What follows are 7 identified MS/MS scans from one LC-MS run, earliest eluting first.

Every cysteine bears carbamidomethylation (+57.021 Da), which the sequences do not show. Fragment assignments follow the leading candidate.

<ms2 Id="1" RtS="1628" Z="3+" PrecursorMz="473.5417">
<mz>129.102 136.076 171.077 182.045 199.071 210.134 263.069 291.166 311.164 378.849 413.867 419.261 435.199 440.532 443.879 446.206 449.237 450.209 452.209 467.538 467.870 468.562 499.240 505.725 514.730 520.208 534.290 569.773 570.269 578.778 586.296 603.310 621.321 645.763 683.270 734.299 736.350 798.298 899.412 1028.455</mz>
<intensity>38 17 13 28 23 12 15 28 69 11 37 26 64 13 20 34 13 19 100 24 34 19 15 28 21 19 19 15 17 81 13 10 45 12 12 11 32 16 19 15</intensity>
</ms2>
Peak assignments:
* 129.102 = y1-H2O
* 136.076 = immonium Y
* 199.071 = b2-CH4SO
* 210.134 = y4²⁺
* 263.069 = b2
* 291.166 = y3
* 311.164 = y6²⁺
* 419.261 = y4
* 435.199 = y11³⁺
* 450.209 = y8²⁺
* 452.209 = prec-CH4SO³⁺
* 467.538 = prec-H2O³⁺
* 467.870 = prec-NH3³⁺
* 505.725 = y9-H2O²⁺
* 514.730 = y9²⁺
* 520.208 = b4
* 534.290 = y5
* 569.773 = y10-H2O²⁺
* 570.269 = y10-NH3²⁺
* 578.778 = y10²⁺
* 603.310 = y6-H2O
* 621.321 = y6
* 683.270 = b5
* 734.299 = b6-CH4SO
* 736.350 = y7
* 798.298 = b6
* 899.412 = y8
* 1028.455 = y9
Best candidate: DM(ox)KEYDSDKGSK
Confidence: 99%
Mods: oxidation on M2 | Calculated monoisotopic mass: 1417.6031 Da | Explained intensity: 78% | From protein: Structural maintenance of chromosomes protein 2 (SMC2, P38989) | Location: 781-792 | Measured neutral mass: 1417.603 Da

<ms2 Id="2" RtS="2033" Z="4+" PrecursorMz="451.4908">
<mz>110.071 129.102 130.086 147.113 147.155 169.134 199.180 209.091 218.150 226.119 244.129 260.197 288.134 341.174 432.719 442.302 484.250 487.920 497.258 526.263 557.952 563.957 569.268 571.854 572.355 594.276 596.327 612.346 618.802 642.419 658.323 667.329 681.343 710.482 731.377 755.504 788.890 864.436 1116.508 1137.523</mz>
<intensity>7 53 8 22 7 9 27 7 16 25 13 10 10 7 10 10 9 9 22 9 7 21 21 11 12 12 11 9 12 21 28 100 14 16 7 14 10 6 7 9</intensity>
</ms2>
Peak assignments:
* 110.071 = immonium H
* 129.102 = y1-H2O
* 130.086 = y1-NH3
* 147.113 = y1
* 199.180 = a2
* 218.150 = y2
* 244.129 = int. DK
* 432.719 = y7²⁺
* 484.250 = y4
* 487.920 = y13³⁺
* 526.263 = y14³⁺
* 563.957 = y15³⁺
* 569.268 = y10²⁺
* 612.346 = y5
* 618.802 = y11²⁺
* 658.323 = y12-H2O²⁺
* 667.329 = y12²⁺
* 731.377 = y13²⁺
* 788.890 = y14²⁺
* 864.436 = y7
* 1137.523 = y10
Best candidate: LLDKPVGTDHDKHEAK
Confidence: 99%
Mods: none | Calculated monoisotopic mass: 1801.9323 Da | Explained intensity: 64% | From protein: E3 ubiquitin-protein ligase TOM1 (TOM1, Q03280) | Location: 1705-1720 | Measured neutral mass: 1801.934 Da

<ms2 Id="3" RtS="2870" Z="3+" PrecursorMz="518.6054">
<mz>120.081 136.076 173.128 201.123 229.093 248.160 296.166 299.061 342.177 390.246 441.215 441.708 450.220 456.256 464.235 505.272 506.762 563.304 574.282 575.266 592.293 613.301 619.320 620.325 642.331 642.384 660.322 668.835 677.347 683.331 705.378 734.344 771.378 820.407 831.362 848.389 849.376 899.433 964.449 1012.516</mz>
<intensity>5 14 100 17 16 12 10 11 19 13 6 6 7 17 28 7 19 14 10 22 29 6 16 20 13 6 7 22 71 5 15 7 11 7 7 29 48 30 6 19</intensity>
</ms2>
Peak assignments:
* 173.128 = a2
* 201.123 = b2
* 229.093 = int. NN
* 342.177 = int. INN
* 390.246 = y3
* 441.215 = y7-H2O²⁺
* 441.708 = y7-NH3²⁺
* 450.220 = y7²⁺
* 505.272 = y4
* 506.762 = y8²⁺
* 563.304 = y9²⁺
* 620.325 = y10²⁺
* 642.331 = y5
* 668.835 = y11-NH3²⁺
* 677.347 = y11²⁺
* 771.378 = y6
* 899.433 = y7
* 1012.516 = y8
Best candidate: SINNLIQEHDSRK
Confidence: 99%
Mods: none | Calculated monoisotopic mass: 1552.7958 Da | Explained intensity: 57% | From protein: Condensin complex subunit 2 (BRN1, P38170) | Location: 657-669 | Measured neutral mass: 1552.794 Da

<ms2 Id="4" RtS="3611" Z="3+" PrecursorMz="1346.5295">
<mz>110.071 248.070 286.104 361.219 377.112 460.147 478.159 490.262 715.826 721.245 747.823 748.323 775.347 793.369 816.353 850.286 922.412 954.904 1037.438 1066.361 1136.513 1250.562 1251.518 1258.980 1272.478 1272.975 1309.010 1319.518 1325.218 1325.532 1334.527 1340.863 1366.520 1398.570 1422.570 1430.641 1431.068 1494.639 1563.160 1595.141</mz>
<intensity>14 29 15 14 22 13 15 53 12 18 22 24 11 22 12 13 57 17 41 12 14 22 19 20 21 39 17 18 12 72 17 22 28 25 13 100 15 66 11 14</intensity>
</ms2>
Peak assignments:
* 110.071 = immonium H
* 248.070 = b2
* 361.219 = y3
* 377.112 = b3
* 460.147 = b4-H2O
* 478.159 = b4
* 490.262 = y4
* 715.826 = y13-CH4SO²⁺
* 721.245 = b6
* 747.823 = y13²⁺
* 748.323 = y13²⁺ isotope
* 793.369 = y7
* 816.353 = y14²⁺
* 850.286 = b7
* 922.412 = y8
* 954.904 = y16²⁺
* 1037.438 = y9
* 1066.361 = b9
* 1136.513 = y10
* 1272.478 = b21²⁺
* 1272.975 = b21²⁺ isotope
* 1340.863 = prec-NH3³⁺
* 1422.570 = b12
* 1430.641 = y13-CH4SO
* 1494.639 = y13
Best candidate: SCETQDESEIKDDETSCDNYHPM(ox)NVDETSDEVSR
Confidence: 99%
Mods: oxidation on M23 | Calculated monoisotopic mass: 4036.5641 Da | Explained intensity: 68% | From protein: Structural maintenance of chromosomes protein (SMC4, A7A0Z0) | Location: 1153-1186 | Measured neutral mass: 4036.567 Da

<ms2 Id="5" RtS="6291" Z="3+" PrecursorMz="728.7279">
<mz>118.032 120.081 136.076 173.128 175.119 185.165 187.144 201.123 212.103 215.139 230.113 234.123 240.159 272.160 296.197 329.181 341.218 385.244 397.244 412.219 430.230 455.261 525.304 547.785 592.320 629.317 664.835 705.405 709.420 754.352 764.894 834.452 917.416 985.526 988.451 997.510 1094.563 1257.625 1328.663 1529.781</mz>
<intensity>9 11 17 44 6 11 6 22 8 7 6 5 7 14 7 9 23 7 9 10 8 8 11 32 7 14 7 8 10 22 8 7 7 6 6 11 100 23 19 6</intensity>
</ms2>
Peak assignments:
* 136.076 = immonium Y
* 173.128 = a2
* 187.144 = int. TL-CO
* 201.123 = b2
* 212.103 = int. NP
* 215.139 = int. TL
* 230.113 = int. QT
* 272.160 = int. SIA
* 329.181 = b3
* 341.218 = y3
* 385.244 = int. LSIA
* 412.219 = b4-H2O
* 430.230 = b4
* 455.261 = y4
* 525.304 = b5-H2O
* 547.785 = y9²⁺
* 592.320 = y5
* 629.317 = y10²⁺
* 664.835 = y11²⁺
* 705.405 = y6
* 754.352 = int. PYELHN
* 764.894 = y13²⁺
* 834.452 = y7
* 997.510 = y8
* 1094.563 = y9
* 1257.625 = y10
* 1328.663 = y11
Best candidate: SLQTLLSIAYPYELHNPPK
Confidence: 99%
Mods: none | Calculated monoisotopic mass: 2183.1627 Da | Explained intensity: 82% | From protein: [Pyruvate dehydrogenase (acetyl-transferring)] kinase 1, mitochondrial (PKP1, P40530) | Location: 118-136 | Measured neutral mass: 2183.162 Da

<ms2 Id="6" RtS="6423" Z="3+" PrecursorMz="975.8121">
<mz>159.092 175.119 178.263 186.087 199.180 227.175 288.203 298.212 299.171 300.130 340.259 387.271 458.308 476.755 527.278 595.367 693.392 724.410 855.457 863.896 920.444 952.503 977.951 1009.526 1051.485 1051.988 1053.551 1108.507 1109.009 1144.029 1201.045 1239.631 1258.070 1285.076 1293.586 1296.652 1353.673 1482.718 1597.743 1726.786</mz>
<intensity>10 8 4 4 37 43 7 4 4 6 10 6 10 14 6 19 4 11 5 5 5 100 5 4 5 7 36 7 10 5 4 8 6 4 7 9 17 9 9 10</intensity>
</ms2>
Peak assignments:
* 159.092 = immonium W
* 175.119 = y1
* 186.087 = int. AN
* 199.180 = a2
* 227.175 = b2
* 288.203 = y2
* 298.212 = int. LIA
* 299.171 = int. IAN
* 300.130 = int. ANN
* 340.259 = b3
* 387.271 = y3
* 458.308 = y4
* 476.755 = y8²⁺
* 527.278 = y9²⁺
* 595.367 = y5
* 693.392 = b7-NH3
* 724.410 = y6
* 855.457 = y7
* 863.896 = y15²⁺
* 920.444 = y16²⁺
* 952.503 = y8
* 977.951 = y17²⁺
* 1051.485 = y18²⁺
* 1051.988 = y18²⁺ isotope
* 1053.551 = y9
* 1108.507 = y19²⁺
* 1109.009 = y19²⁺ isotope
* 1144.029 = y20²⁺
* 1201.045 = y21²⁺
* 1239.631 = y10
* 1258.070 = y22²⁺
* 1285.076 = y23-NH3²⁺
* 1293.586 = y23²⁺
* 1296.652 = y11
* 1353.673 = y12
* 1482.718 = y13
* 1597.743 = y14
* 1726.786 = y15
Best candidate: LLIANNANFDIEDEGGWTPMEHAVLR
Confidence: 99%
Mods: none | Calculated monoisotopic mass: 2924.4127 Da | Explained intensity: 98% | From protein: Glycerophosphocholine phosphodiesterase GDE1 (GDE1, Q02979) | Location: 591-616 | Measured neutral mass: 2924.414 Da

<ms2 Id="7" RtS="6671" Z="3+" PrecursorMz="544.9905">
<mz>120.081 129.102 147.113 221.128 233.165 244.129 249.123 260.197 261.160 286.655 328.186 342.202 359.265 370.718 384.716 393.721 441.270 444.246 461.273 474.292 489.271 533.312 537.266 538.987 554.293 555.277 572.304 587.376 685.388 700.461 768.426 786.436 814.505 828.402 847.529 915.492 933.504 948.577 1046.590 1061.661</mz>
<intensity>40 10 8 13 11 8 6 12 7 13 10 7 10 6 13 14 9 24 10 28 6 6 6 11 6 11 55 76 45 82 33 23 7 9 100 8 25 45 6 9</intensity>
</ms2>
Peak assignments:
* 120.081 = immonium F
* 129.102 = y1-H2O
* 147.113 = y1
* 221.128 = int. TF-CO
* 233.165 = int. FL-CO
* 244.129 = b2
* 249.123 = int. TF
* 260.197 = y2
* 261.160 = int. FL
* 286.655 = b5²⁺
* 328.186 = int. IDV
* 342.202 = int. LID
* 359.265 = y3
* 384.716 = b7-H2O²⁺
* 393.721 = b7²⁺
* 441.270 = int. LIDV
* 444.246 = b4
* 474.292 = y4
* 489.271 = int. FLID
* 538.987 = prec-H2O³⁺
* 554.293 = b5-H2O
* 555.277 = b5-NH3
* 572.304 = b5
* 587.376 = y5
* 685.388 = b6
* 700.461 = y6
* 768.426 = b7-H2O
* 786.436 = b7
* 847.529 = y7
* 915.492 = b8-H2O
* 933.504 = b8
* 948.577 = y8
* 1046.590 = b9
* 1061.661 = y9
Best candidate: KDTVQLTFLIDVLK
Confidence: 99%
Mods: none | Calculated monoisotopic mass: 1631.9498 Da | Explained intensity: 95% | From protein: Condensin complex subunit 3 (YCG1, Q06680) | Location: 824-837 | Measured neutral mass: 1631.950 Da

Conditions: Taxon: Saccharomyces cerevisiae. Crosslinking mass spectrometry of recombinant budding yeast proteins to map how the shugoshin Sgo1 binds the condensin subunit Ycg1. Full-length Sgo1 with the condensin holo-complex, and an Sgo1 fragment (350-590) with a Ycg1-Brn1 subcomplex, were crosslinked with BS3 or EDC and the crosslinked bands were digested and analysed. Purified proteins crosslinked with BS3 (or EDC/NHS), resolved by SDS-PAGE, bands reduced, alkylated, digested with GluC plus trypsin or trypsin only; EASY-Spray 50 cm C18 nanoLC, Orbitrap Fusion Lumos, high/high MS and MS2 in Orbitrap. Sample details: material: recombinant full-length Sgo1 with condensin holo-complex; treatment: BS3 crosslinking; extract: gel band, GluC then trypsin digest. Enzyme: trypsin. Note that the instrument was Orbitrap Fusion Lumos.